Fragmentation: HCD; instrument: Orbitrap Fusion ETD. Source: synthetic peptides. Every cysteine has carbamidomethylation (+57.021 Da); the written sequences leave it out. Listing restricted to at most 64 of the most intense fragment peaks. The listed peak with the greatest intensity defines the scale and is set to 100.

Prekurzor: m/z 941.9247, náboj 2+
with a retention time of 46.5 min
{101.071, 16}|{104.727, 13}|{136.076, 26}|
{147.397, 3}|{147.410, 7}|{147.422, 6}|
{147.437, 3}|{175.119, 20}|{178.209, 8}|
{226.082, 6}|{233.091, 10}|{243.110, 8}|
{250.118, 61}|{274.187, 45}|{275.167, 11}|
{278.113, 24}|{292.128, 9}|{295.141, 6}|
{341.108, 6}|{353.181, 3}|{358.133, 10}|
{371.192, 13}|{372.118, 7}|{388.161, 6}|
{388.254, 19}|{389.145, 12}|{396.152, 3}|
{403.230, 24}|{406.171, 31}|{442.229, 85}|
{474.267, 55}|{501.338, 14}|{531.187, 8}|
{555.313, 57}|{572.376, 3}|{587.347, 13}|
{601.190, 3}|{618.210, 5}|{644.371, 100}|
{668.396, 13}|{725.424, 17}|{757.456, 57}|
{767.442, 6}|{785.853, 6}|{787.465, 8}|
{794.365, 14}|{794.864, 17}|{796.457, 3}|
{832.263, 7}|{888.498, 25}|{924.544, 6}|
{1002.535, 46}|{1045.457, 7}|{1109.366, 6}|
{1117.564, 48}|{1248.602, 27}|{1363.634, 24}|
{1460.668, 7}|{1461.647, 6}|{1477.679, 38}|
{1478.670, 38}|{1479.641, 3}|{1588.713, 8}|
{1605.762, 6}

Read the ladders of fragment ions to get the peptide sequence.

The precursor sits at m/z 941.9247 with charge 2+, so the neutral mass is 1881.835 Da.

y-ion ladder, read starting at the C-terminus, from H2O plus a proton (19.018):
y1 175.119: +156.101 = R
y2 274.187: +99.068 = V
y3 403.230: +129.043 = E
y4 474.267: +71.037 = A
y5 587.347: +113.080 = L/I
y6 644.371: +57.024 = G
y7 757.456: +113.085 = L/I
y8 888.498: +131.042 = M
y9 1002.535: +114.037 = N
y10 1117.564: +115.029 = D
y11 1248.602: +131.038 = M
y12 1363.634: +115.032 = D
y13 1477.679: +114.045 = N
Gap between the last y ion and the whole peptide (MH+): 405.16 = a gap, left open

b series (read from the N-terminus; start 1.007, a proton):
b2 278.113: +277.106 = maybe N + Y; order not shown
b3 406.171: +128.058 = Q

From these steps alone: (277.106 Da)QNDMDNMLGLAEVR. I and L are not distinguished.

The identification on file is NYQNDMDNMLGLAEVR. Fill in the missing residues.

277.106: NY, 277.106 by calculation
Total: 1881.835 Da calculated, 1881.835 Da from the precursor.

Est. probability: 99%
Labelled peaks: immonium Q = 101.07; immonium Y = 136.08; y1 = 175.12; int. QN = 243.11; a2 = 250.12; y2 = 274.19; b2 = 278.11; int. YQ = 292.13; int. QND = 358.13; int. GLAE = 371.19; b3-H2O = 388.16; b3-NH3 = 389.15; y3 = 403.23; b3 = 406.17; y4 = 474.27; y5 = 587.35; b5-NH3 = 618.21; y6 = 644.37; y7 = 757.46; y14-H2O 2+ = 794.37; y14-NH3 2+ = 794.86; y8 = 888.50; y9 = 1002.54; b9-NH3 = 1109.37; y10 = 1117.56; y11 = 1248.60; y12 = 1363.63; y13 = 1477.68; y13 iso1 = 1478.67; y14-NH3 = 1588.71